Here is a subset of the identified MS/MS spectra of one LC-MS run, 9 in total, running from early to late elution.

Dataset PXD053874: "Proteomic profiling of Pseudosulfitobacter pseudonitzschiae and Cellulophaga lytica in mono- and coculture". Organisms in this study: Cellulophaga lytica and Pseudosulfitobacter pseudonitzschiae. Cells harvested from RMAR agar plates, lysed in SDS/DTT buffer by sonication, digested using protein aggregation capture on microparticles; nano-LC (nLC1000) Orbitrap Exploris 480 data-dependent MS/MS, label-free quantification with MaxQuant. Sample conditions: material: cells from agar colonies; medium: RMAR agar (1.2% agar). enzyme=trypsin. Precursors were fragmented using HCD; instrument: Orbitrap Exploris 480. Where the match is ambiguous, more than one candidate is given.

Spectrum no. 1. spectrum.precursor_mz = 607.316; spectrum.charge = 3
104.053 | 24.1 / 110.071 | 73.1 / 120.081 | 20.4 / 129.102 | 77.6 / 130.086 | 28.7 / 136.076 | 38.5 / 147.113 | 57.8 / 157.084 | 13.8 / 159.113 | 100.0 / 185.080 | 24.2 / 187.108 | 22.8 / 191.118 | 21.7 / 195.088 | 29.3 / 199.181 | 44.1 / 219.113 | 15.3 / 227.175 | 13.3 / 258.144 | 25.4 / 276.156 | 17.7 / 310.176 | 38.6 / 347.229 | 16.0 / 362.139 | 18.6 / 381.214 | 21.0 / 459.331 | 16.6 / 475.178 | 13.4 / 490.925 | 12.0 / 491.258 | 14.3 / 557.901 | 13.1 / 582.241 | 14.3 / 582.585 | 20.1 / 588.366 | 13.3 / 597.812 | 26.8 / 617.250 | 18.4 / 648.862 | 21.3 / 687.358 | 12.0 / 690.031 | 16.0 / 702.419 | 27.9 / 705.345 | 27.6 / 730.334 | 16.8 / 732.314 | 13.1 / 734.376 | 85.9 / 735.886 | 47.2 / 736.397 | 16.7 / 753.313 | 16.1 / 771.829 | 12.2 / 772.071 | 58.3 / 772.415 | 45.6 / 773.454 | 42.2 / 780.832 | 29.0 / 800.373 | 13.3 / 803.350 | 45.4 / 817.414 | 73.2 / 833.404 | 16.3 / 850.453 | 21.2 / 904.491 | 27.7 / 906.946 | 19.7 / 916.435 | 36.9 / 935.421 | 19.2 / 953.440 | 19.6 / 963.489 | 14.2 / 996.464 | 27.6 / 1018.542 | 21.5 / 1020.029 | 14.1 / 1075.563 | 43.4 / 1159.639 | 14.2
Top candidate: SVC[+71.0371]YHAAIMANEIKAK
Reliability: 0.90
Fragment annotation: y1 at 147.113; y4 at 459.331; y5 at 588.366; y6 at 702.419; y7 at 773.454; y8 at 904.491; y11 at 1159.639; y12(2+) at 648.862; y14(2+) at 817.414; b2 at 187.108; b6 at 732.314; b7 at 803.350; b8 at 916.435; y1-H2O at 129.102; y1-NH3 at 130.086; a2 at 159.113; int C[+71.0371]YH at 475.178; M immonium at 104.053; H immonium at 110.071; Y immonium at 136.076

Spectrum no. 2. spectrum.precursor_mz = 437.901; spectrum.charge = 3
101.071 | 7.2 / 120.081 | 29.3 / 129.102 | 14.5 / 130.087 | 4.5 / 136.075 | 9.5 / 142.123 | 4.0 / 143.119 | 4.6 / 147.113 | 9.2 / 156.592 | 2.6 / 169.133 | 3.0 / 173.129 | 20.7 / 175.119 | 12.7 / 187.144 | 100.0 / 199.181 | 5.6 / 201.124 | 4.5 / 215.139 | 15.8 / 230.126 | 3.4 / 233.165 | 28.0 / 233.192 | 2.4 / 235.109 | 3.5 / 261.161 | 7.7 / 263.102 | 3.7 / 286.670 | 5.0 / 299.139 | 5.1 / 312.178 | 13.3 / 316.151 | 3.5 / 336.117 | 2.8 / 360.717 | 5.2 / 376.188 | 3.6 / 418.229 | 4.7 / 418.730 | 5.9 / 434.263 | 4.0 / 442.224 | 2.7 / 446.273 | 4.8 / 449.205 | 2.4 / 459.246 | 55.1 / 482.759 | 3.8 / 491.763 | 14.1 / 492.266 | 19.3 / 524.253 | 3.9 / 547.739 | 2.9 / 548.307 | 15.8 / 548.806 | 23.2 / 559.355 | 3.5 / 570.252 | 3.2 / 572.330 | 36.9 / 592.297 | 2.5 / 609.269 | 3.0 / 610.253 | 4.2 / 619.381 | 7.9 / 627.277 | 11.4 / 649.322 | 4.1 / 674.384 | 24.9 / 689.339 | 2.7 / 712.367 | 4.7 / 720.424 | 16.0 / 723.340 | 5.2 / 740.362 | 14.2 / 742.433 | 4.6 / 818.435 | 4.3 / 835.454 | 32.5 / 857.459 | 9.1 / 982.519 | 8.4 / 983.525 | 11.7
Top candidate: KYYDGIIFHR
Reliability: 0.99
Cleavages seen: 8 of 9
Fragment annotation: y1 at 175.119; y2 at 312.178; y2(2+) at 156.592; y3 at 459.246; y3(2+) at 230.126; y4 at 572.330; y4(2+) at 286.670; y6 at 742.433; y7 at 857.459; y9(2+) at 592.297; b4 at 570.252; b5 at 627.277; b6 at 740.362; y3-NH3 at 442.224; b5-H2O at 609.269; b5-NH3 at 610.253; b6-NH3 at 723.340; a6 at 712.367; int YDG at 336.117; int YDGI at 449.205; F immonium at 120.081; Y immonium at 136.075
Looks chimeric with: TILFDTGKSSIK (3+, m/z 437.25): y1 at 147.113; b2 at 215.139; y4 at 434.263; y6 at 619.381; y7 at 720.424; y8 at 835.454; y9 at 982.519

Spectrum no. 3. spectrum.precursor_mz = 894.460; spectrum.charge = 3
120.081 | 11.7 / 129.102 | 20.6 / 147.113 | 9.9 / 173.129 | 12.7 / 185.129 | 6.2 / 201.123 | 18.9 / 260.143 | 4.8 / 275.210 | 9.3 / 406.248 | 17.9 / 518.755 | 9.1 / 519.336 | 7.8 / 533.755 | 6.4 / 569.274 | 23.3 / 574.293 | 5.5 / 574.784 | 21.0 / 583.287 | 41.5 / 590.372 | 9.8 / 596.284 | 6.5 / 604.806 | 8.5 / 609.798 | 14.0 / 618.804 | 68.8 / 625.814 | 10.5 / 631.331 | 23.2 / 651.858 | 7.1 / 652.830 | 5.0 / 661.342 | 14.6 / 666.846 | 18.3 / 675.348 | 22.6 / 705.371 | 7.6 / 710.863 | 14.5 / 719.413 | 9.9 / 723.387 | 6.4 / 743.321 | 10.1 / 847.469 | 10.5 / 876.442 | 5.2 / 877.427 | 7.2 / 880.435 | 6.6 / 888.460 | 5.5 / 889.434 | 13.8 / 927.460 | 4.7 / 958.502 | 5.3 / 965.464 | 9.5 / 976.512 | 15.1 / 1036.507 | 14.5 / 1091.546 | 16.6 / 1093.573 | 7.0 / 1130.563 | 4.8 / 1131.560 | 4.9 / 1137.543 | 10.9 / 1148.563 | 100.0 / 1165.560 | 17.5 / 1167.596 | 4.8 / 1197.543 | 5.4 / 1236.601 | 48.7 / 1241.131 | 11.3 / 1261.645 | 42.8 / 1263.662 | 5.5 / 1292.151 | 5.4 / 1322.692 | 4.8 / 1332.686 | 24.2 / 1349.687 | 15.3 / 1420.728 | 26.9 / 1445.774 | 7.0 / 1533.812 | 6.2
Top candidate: VTFSNRPYAEALALGDEQEAIMKK
Reliability: 0.99
Cleavages seen: 18 of 23
Fragment annotation: y1 at 147.113; y2 at 275.210; y3 at 406.248; y4 at 519.336; y5 at 590.372; y6 at 719.413; y7 at 847.469; y8 at 976.512; y9 at 1091.546; y10 at 1148.563; y10(2+) at 574.784; y11 at 1261.645; y11(2+) at 631.331; y12 at 1332.686; y12(2+) at 666.846; y13 at 1445.774; y13(2+) at 723.387; y21(2+) at 1167.596; y22(2+) at 1241.131; b2 at 201.123; b6 at 705.371; b9 at 1036.507; b10 at 1165.560; b10(2+) at 583.287; b11 at 1236.601; b11(2+) at 618.804; b12 at 1349.687; b12(2+) at 675.348; b13 at 1420.728; b13(2+) at 710.863; b14 at 1533.812; y1-H2O at 129.102; y8-H2O at 958.502; y10-H2O at 1130.563; b11-H2O(2+) at 609.798; a2 at 173.129; precursor-H2O(3+) at 888.460; int AL at 185.129; int MK at 260.143; F immonium at 120.081; y10-H2O isotope at 1131.560

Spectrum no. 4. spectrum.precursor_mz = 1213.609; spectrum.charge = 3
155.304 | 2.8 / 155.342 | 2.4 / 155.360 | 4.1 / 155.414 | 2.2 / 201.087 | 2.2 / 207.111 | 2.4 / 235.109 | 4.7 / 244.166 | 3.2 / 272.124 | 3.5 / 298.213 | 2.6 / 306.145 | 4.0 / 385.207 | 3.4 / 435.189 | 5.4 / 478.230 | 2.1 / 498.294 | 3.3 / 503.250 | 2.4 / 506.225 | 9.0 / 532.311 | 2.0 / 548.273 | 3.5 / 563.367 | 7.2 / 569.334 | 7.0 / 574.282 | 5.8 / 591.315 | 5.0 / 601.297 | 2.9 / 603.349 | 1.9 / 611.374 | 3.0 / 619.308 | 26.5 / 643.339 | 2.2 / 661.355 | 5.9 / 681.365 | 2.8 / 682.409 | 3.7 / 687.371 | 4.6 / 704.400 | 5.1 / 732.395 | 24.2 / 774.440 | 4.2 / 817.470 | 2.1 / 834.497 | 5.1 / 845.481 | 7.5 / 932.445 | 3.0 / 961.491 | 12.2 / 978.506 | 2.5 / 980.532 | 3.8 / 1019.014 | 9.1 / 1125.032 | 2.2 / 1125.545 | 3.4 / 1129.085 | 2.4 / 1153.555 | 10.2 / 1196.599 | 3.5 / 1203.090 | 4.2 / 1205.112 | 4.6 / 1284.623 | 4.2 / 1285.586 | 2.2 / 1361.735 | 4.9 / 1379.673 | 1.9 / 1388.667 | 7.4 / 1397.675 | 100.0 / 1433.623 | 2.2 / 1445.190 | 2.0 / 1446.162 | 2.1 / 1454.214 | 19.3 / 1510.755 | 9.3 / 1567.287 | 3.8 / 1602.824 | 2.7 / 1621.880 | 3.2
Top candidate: AYAEALLLPEYVGPDDSGTSIDNNIADRDKLFR
Reliability: 0.99
Cleavages seen: 15 of 32
Fragment annotation: y4 at 563.367; y6 at 834.497; y11 at 1361.735; y11(2+) at 681.365; y17(2+) at 961.491; y18(2+) at 1019.014; y21(2+) at 1153.555; y22(2+) at 1203.090; y23(2+) at 1284.623; y25(2+) at 1397.675; y26(2+) at 1454.214; y27(2+) at 1510.755; y28(2+) at 1567.287; b2 at 235.109; b3 at 306.145; b4 at 435.189; b5 at 506.225; b6 at 619.308; b7 at 732.395; b8 at 845.481; y6-NH3 at 817.470; y25-H2O(2+) at 1388.667; b6-H2O at 601.297; a2 at 207.111; a5 at 478.230; a6 at 591.315; a7 at 704.400; int AE at 201.087; int AEA at 272.124; int ALL at 298.213; int AEAL at 385.207; int LPEY at 503.250

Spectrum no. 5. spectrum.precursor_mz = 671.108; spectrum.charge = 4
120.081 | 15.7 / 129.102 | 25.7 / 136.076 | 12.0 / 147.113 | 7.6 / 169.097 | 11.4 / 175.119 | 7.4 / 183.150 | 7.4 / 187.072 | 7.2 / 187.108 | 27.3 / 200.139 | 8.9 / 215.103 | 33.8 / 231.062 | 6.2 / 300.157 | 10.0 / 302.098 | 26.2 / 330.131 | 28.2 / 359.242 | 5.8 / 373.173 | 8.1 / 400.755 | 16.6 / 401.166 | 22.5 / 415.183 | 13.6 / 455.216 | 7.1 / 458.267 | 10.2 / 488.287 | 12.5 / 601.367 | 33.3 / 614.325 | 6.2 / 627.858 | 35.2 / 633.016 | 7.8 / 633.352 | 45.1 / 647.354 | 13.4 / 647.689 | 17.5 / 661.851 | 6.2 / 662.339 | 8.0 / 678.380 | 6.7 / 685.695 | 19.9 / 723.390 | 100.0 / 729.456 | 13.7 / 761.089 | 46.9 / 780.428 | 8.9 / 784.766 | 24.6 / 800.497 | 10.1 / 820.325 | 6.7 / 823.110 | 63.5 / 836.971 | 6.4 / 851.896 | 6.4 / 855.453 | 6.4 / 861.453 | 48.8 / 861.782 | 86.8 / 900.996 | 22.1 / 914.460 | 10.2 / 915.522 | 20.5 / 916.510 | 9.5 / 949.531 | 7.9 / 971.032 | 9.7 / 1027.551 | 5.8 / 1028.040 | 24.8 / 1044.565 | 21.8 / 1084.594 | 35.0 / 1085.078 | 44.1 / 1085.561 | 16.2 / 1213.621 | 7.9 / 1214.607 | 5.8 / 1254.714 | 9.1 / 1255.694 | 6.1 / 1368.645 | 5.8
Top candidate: VDDAIIDALRDETPLEDAKLEALR
Reliability: 0.99
Cleavages seen: 17 of 23
Fragment annotation: y1 at 175.119; y3 at 359.242; y4 at 488.287; y5 at 601.367; y6 at 729.456; y7 at 800.497; y7(2+) at 400.755; y8 at 915.522; y8(2+) at 458.267; y9 at 1044.565; y11 at 1254.714; y11(2+) at 627.858; y12(2+) at 678.380; y17(3+) at 647.354; y18(2+) at 1028.040; y18(3+) at 685.695; y19(2+) at 1084.594; y19(3+) at 723.390; y20(3+) at 761.089; y21(3+) at 784.766; y22(3+) at 823.110; y23(3+) at 861.453; b2 at 215.103; b3 at 330.131; b4 at 401.166; y9-NH3 at 1027.551; a2 at 187.108; a4 at 373.173; int DA at 187.072; int AK at 200.139; int DD at 231.062; int DAI at 300.157; int DDA at 302.098; int DDAI at 415.183; int PLED at 455.216; y17(3+) isotope at 647.689; y23(3+) isotope at 861.782

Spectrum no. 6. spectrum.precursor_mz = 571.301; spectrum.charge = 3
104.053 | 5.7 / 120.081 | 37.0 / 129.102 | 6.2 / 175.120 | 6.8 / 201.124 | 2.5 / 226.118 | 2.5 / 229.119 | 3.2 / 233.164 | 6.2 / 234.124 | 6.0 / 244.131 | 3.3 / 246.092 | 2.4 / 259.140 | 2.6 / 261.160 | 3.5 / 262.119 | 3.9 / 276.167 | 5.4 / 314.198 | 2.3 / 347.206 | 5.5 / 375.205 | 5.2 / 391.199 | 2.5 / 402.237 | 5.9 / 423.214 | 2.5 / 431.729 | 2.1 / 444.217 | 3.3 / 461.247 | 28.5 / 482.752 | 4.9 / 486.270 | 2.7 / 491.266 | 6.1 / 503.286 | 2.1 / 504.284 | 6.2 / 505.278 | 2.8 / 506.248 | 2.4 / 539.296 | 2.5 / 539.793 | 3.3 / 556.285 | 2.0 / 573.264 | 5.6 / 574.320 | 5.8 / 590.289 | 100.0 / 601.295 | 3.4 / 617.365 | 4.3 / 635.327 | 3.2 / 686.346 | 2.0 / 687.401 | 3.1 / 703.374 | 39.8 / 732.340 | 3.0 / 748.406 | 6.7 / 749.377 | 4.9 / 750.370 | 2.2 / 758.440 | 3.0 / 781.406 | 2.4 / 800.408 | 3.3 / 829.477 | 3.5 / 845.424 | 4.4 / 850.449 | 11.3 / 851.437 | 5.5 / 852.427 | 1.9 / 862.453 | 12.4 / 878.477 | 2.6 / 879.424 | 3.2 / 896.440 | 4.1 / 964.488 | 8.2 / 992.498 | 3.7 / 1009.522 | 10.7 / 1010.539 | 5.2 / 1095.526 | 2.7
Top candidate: IDKFLMNFIENATR
Reliability: 0.99
Cleavages seen: 11 of 13
Fragment annotation: y1 at 175.120; y2 at 276.167; y3 at 347.206; y4 at 461.247; y5 at 590.289; y6 at 703.374; y7 at 850.449; y8 at 964.488; y8(2+) at 482.752; y9 at 1095.526; b2 at 229.119; b4 at 504.284; b5 at 617.365; b6 at 748.406; b7 at 862.453; b7(2+) at 431.729; b8 at 1009.522; y2-NH3 at 259.140; y4-NH3 at 444.217; y5-NH3 at 573.264; y6-NH3 at 686.346; b4-H2O at 486.270; b4-NH3(2+) at 244.131; b7-NH3 at 845.424; b7-NH3(2+) at 423.214; b8-NH3 at 992.498; a2 at 201.124; int FL-CO at 233.164; int MN at 246.092; int FL at 261.160; int DKF at 391.199; int FLMN at 506.248; M immonium at 104.053; F immonium at 120.081
Looks chimeric with: NFLIPQGLAALATPSAK (3+, m/z 571.33): b2 at 262.119; b3 at 375.205; y4 at 402.237; y5 at 503.286; y6 at 574.320; y7 at 687.401; y8 at 758.440; y9 at 829.477

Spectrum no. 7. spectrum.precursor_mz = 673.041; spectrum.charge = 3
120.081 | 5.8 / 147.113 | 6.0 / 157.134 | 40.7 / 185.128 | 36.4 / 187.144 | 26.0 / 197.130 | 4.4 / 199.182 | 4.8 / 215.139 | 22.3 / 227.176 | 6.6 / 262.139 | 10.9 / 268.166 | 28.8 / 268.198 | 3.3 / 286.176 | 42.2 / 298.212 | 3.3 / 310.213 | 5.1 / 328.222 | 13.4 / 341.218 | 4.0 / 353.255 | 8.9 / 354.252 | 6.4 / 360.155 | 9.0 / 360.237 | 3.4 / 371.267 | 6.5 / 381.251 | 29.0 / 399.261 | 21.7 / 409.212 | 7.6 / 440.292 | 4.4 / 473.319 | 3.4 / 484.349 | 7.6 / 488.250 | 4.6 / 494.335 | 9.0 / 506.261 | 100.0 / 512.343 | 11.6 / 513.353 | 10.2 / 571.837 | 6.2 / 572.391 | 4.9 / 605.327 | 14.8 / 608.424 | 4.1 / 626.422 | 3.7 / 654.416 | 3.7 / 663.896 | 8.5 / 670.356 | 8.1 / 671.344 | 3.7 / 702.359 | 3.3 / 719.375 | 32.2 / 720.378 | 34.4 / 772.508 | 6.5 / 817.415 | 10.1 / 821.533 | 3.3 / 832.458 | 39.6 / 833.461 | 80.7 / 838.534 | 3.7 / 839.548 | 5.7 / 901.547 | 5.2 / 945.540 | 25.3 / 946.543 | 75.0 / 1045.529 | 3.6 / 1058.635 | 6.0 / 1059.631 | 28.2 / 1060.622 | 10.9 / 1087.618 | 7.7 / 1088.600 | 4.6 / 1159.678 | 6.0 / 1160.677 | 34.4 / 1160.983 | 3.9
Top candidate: DRLDVAFIDAESIVLGKR
Reliability: 0.90
Cleavages seen: 9 of 17
Fragment annotation: y3 at 360.237; y4 at 473.319; y5 at 572.391; y7 at 772.508; y8 at 901.547; y10 at 1087.618; b6 at 670.356; b7 at 817.415; b7(2+) at 409.212; b9 at 1045.529; F immonium at 120.081
Looks chimeric with: ALTLLLNVPFDK (2+, m/z 672.40): y1 at 147.113; b2 at 185.128; y2 at 262.139; b3 at 286.176; b4 at 399.261; y4 at 506.261; b5 at 512.343; y5 at 605.327; y6 at 719.375; y7 at 832.458; y8 at 945.540; y10 at 1159.678

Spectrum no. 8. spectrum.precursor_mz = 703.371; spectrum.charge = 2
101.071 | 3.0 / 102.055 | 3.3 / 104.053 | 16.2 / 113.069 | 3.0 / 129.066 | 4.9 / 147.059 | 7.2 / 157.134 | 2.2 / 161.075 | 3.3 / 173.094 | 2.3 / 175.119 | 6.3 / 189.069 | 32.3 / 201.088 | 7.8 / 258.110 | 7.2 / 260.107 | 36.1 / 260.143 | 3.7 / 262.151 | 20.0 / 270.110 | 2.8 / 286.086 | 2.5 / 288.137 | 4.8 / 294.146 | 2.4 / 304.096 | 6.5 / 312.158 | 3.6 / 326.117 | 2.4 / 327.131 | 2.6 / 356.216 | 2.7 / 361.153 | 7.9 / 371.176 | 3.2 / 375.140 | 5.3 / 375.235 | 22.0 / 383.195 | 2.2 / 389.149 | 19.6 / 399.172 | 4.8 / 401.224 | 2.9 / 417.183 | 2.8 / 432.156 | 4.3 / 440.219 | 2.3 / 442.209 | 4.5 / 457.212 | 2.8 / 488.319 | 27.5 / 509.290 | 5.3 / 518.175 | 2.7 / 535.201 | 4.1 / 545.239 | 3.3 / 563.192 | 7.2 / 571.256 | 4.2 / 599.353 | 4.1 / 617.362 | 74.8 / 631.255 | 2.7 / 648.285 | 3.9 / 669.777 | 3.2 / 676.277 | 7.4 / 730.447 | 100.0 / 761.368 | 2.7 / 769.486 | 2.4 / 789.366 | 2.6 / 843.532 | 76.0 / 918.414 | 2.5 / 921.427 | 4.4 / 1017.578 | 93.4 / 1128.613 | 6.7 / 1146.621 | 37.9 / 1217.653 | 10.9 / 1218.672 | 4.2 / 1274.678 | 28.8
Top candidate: MGAEC[+71.0371]LIELLSR
Reliability: 0.90
Fragment annotation: y1 at 175.119; y2 at 262.151; y3 at 375.235; y4 at 488.319; y5 at 617.362; y6 at 730.447; y7 at 843.532; y8 at 1017.578; y8(2+) at 509.290; y9 at 1146.621; y10 at 1217.653; y11 at 1274.678; b2 at 189.069; b3 at 260.107; b4 at 389.149; b5 at 563.192; b6 at 676.277; b7 at 789.366; b8 at 918.414; y5-H2O at 599.353; y9-H2O at 1128.613; a2 at 161.075; a4 at 361.153; a5 at 535.201; a6 at 648.285; a7 at 761.368; int GA-CO at 101.071; int GA at 129.066; int AE-CO at 173.094; int AE at 201.088; int GAE at 258.110; int C[+71.0371]L-CO at 260.143; int EC[+71.0371]-H2O at 286.086; int C[+71.0371]L at 288.137; int EC[+71.0371] at 304.096; int LIE at 356.216; int EC[+71.0371]L-H2O at 399.172; int C[+71.0371]LI at 401.224; int EC[+71.0371]L at 417.183; int GAEC[+71.0371] at 432.156; E immonium at 102.055; M immonium at 104.053

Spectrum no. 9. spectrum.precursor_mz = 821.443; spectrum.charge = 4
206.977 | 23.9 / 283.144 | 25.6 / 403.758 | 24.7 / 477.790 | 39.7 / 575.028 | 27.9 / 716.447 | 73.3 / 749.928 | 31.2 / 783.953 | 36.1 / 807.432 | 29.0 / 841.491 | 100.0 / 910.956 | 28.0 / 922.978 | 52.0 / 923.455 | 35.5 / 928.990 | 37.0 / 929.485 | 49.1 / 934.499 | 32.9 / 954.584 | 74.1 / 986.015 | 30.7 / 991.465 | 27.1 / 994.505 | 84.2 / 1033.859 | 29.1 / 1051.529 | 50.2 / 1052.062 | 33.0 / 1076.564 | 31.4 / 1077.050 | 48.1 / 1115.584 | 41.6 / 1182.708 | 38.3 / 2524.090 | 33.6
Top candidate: LAGFKPAGVIVEIMNEDGSMARLPQLIDVAK
Reliability: 0.90
Cleavages seen: 8 of 30
Fragment annotation: y14(2+) at 749.928; y15(2+) at 807.432; y17(2+) at 928.990; y18(2+) at 994.505; y20(2+) at 1115.584; b9 at 841.491; b10 at 954.584; b10(2+) at 477.790; b12 at 1182.708; y17(2+) isotope at 929.485